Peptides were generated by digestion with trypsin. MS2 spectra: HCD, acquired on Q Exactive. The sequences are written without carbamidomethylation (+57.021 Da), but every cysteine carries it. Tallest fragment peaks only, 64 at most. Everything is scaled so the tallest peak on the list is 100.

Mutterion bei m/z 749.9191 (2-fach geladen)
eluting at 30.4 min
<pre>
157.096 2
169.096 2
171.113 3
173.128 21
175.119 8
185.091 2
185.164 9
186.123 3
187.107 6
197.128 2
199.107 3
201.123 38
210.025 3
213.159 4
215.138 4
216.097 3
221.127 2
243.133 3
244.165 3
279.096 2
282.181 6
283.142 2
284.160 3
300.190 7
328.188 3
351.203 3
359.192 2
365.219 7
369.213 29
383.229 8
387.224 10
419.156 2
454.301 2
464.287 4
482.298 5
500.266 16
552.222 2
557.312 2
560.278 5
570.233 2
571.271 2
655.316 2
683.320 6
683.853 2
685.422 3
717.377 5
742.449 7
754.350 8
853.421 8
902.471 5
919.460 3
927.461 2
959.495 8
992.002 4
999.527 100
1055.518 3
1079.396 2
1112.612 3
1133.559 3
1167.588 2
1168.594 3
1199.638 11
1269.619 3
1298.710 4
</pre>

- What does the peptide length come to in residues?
  It has 15 residues.

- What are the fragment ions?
  - 999.527: y10
- 201.123: b2
- 369.213: b4-H2O
- 173.128: a2
- 500.266: y10²⁺
- 1199.638: y12
- 387.224: b4
- 300.190: b3
- 742.449: y8
- 282.181: b3-H2O
- 187.107: int. VS
- 482.298: b5-H2O
- 902.471: y9
- 1298.710: y13
- 1112.612: y11
- 171.113: int. AV
- 685.422: y7
- 185.091: int. PS
- 570.233: int. PCGPSA
- 169.096: int. VS-H2O
- 157.096: int. PS-CO

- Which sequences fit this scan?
  TVVSIPCGPSALAVK (very strong, 99%)

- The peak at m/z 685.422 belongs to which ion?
  m/z 685.422 is labelled y7, which refers to the last 7 residues (PSALAVK), charge 1+.

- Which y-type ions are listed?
  y7, y8, y9, y10, y11, y12 and y13.

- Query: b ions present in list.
  b2, b3 and b4.